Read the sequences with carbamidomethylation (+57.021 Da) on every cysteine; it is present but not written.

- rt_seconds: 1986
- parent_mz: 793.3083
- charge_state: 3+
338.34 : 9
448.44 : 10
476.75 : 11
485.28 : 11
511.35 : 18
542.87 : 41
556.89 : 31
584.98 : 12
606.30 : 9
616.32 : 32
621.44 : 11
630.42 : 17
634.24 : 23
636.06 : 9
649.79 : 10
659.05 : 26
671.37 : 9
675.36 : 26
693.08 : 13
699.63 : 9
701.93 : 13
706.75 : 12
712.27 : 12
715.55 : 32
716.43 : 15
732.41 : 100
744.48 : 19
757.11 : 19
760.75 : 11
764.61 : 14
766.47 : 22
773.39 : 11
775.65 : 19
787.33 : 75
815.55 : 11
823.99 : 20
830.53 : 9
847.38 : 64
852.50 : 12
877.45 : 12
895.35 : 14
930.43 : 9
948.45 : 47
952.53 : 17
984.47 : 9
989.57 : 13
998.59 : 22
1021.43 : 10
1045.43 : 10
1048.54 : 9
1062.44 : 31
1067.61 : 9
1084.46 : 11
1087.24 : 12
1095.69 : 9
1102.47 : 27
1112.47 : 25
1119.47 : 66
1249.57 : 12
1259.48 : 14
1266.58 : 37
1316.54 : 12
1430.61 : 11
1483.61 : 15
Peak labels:
675.36: y5
338.34: y5 2+
732.41: y6
847.38: y7
948.45: y8
1062.44: y9
1119.47: y10
1266.58: y11
1483.61: y13
998.59: y18 2+
1095.69: y20 2+
764.61: y21 3+
895.35: b9
448.44: b9 2+
952.53: b10
476.75: b10 2+
1112.47: b11
556.89: b11 2+
1259.48: b12
630.42: b12 2+
1316.54: b13
659.05: b13 2+
1430.61: b14
715.55: b14 2+
766.47: b15 2+
823.99: b16 2+
852.50: b17 2+
930.43: y8-H2O
1045.43: y9-NH3
1249.57: y11-NH3
989.57: y18-H2O 2+
616.32: b7-H2O
877.45: b9-H2O
621.44: b12-H2O 2+
649.79: b13-H2O 2+
606.30: a7
634.24: b7 or y11 2+
1102.47: b21 2+ or y10-NH3
787.33: precursor-H2O 3+
Assignment: STGHGGHCTGCFGNTDGPNCER, very strong, 99%
Modified residues: only the fixed ones
Calculated mass: 2376.9019 Da
Explained intensity: 74%
Bonds covered: 12 of 21
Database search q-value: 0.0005
Species: Pogona vitticeps
Measured neutral mass: 2376.903 Da

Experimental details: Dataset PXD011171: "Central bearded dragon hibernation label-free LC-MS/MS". Sample species: Pogona vitticeps. The protease here was trypsin. MS/MS acquired on Orbitrap Fusion Lumos. MS2 resolution: low (0.5 m/z tolerance).